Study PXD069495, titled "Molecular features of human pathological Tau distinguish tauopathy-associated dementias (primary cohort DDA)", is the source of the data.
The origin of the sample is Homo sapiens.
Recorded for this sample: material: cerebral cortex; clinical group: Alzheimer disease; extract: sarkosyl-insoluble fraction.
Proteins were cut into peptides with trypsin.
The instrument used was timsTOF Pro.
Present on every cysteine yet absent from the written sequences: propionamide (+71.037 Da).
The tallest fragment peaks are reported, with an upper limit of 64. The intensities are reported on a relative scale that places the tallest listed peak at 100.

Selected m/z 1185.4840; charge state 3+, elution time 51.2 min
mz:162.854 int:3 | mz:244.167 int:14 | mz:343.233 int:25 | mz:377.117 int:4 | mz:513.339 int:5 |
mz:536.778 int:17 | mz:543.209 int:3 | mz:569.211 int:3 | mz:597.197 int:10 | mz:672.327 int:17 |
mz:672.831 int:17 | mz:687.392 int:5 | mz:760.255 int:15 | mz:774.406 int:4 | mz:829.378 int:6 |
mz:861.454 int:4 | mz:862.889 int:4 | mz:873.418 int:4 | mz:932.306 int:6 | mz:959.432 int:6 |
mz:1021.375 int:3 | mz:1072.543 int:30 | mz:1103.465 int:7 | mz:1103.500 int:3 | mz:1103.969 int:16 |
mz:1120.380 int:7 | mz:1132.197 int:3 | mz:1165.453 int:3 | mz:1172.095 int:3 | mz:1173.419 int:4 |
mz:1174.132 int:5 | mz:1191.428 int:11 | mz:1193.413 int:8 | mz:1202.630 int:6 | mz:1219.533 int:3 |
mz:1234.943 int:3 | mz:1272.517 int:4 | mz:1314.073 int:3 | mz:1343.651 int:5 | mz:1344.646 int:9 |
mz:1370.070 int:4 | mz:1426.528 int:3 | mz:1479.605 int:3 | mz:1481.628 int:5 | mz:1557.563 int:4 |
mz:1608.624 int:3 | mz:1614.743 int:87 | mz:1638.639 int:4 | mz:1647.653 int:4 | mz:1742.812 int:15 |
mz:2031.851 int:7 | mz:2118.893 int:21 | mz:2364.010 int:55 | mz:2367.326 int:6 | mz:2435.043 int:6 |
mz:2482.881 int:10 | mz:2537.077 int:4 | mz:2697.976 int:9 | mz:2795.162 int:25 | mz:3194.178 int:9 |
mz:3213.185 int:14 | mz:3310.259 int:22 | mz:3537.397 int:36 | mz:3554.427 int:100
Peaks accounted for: y2 = 244.167, y3 = 343.233, y5 = 513.339, y6 = 687.392, y7 = 774.406, y8 = 861.454, y11 = 1072.543, y11++ = 536.778, y13 = 1343.651, y13++ = 672.327, y15 = 1614.743, y16 = 1742.812, y18 = 2031.851, y19 = 2118.893, y20++ = 1103.465, y22 = 2364.010, y23 = 2435.043, y27 = 2795.162, y28++ = 1479.605, b3 = 377.117, b5 = 597.197, b6 = 760.255, b8 = 932.306, b10 = 1120.380, b11 = 1191.428, b22 = 2482.881, y16-H2O++ = 862.889, y31-NH3++ = 1638.639, b11-H2O = 1173.419, b30-H2O = 3194.178, parent = 3554.427, internal PCPC = 543.209, y13++ 13C = 672.831, y20++ 13C = 1103.969
Top candidate: CSDGYYGDSTAGTSSDCQPCPCPGGSSCAVVPK (99%)
Molecular formula: C143H220N40O56S5
Mass error: +2.8 ppm
Matched intensity: 75%
Bonds covered: 19 of 32
Source protein: Laminin subunit gamma-1 (LAMC1, P11047)
Position in protein: 754-786
Measured neutral mass: 3553.430 Da